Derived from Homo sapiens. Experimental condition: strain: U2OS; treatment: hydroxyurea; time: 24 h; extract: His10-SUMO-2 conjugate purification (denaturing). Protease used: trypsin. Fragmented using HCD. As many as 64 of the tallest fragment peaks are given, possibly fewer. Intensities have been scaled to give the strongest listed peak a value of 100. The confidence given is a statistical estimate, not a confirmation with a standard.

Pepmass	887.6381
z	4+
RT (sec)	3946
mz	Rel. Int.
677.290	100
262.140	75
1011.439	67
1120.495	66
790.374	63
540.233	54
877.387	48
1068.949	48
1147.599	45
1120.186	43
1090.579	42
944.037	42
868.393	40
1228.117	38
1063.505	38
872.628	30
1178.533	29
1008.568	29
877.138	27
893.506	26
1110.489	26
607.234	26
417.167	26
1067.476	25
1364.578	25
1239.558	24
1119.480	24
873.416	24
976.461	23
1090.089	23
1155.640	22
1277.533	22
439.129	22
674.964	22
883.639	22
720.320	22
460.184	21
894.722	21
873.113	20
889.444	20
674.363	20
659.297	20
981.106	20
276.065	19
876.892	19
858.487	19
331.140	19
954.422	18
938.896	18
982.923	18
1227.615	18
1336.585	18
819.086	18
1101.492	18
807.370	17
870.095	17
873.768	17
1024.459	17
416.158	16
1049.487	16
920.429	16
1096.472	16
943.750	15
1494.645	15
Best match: [Carbamyl]-FGTEELFKDEATDGGGDNKEGEDSSVIHYDDK
Confidence: almost certain, 99%
Elemental formula: C149H219N39O62 | Precursor mass error: +1.4 ppm | Explained intensity: 44% | Bond coverage: 18 of 31 | Species: Homo sapiens | Order not fixed by the main ion series: F1-E5, F7-E10, G16-D17, N18-E20, G21-E22, Y29-D30, D31-K32
Ions assigned:
- y5+, 677.290
- y2+, 262.140
- y19++, 1011.439
- y6+, 790.374
- y4+, 540.233
- y20++, 1068.949
- y15++, 868.393
- y9+, 1063.505
- y10+, 1178.533
- b5+, 607.234
- y12+, 1364.578
- b10+, 1239.558
- y21++, 1119.480
- y8+, 976.461
- b24-H2O++, 1277.533
- b6+, 720.320
- b4-H2O+, 460.184
- y7+, 889.444
- y27+++, 981.106
- b3-H2O+, 331.140
- y17++, 954.422
- y18++, 982.923
- internal HYD, 416.158